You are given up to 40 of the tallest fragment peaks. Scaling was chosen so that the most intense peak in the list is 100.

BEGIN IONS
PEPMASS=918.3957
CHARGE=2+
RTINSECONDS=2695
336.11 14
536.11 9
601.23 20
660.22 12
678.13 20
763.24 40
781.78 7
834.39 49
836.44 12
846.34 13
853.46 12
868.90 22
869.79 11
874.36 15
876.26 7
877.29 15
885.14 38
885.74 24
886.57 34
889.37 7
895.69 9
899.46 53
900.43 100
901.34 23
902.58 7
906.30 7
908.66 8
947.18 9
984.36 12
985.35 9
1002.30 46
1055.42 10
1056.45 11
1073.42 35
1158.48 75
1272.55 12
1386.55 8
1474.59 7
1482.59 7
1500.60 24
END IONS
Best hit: TEMDSNPNLAGQQNPGY
Confidence: 99%
Other possibilities: none
Formula: C75H114N22O30S; Calculated mass: 1834.7792 Da; Precursor error: -1.3 ppm; Matched intensity: 47%; Backbone bonds with an ion: 8 of 16; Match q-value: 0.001
Labelled peaks:
m/z 336.11: y3
m/z 536.11: a5
m/z 660.22: b6-18
m/z 678.13: b6
m/z 763.24: y7
m/z 834.39: y8
m/z 889.37: b8
m/z 984.36: b9-18
m/z 1002.30: b9
m/z 1055.42: b10-18
m/z 1056.45: b10-17
m/z 1073.42: b10
m/z 1158.48: y11
m/z 1272.55: y12
m/z 1386.55: b13
m/z 1474.59: y14
m/z 1482.59: b14-18
m/z 1500.60: b14

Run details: The enzyme used for digestion was trypsin. For these measurements the instrument was LTQ Orbitrap Velos and fragmentation was done by CID. Expect fragment mass errors of up to 0.5 m/z.